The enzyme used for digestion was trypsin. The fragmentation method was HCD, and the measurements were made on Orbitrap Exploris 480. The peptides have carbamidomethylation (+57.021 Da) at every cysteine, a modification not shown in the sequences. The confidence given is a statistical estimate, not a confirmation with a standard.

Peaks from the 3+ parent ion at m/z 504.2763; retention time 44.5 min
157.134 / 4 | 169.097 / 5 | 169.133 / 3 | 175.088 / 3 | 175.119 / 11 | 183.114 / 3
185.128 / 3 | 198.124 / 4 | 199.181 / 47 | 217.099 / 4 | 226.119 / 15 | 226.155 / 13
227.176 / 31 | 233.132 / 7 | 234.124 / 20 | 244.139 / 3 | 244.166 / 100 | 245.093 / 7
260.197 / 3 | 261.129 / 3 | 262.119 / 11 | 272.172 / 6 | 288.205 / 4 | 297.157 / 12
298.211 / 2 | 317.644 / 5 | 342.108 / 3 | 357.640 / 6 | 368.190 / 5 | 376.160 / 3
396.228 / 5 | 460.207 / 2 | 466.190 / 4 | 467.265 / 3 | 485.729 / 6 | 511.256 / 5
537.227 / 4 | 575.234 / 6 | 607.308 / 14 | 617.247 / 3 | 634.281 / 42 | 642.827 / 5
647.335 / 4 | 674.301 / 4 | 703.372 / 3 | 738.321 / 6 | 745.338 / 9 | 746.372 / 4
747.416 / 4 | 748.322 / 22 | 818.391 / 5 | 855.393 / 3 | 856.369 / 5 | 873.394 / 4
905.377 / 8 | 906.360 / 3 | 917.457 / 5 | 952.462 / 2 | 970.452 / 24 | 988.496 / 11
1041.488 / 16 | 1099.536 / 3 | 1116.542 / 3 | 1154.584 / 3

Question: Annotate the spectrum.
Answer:
mz,ion
199.181,a2
226.155,y2-H2O
227.176,b2
244.166,y2
297.157,int. APQ
298.211,b3
368.190,int. APQA
460.207,int. DKES
607.308,y11²⁺
642.827,y12²⁺
703.372,y6
818.391,y7
917.457,y8
988.496,y9
1099.536,y10-NH3

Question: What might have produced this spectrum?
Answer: ILAPQAVDKESDPK
P(correct): 99%
Looks chimeric with: NFNPAMCR [z=2] - y1 175.119, b2 262.119, b3 376.160, y3 466.190, y4 537.227, y5 634.281, y6 748.322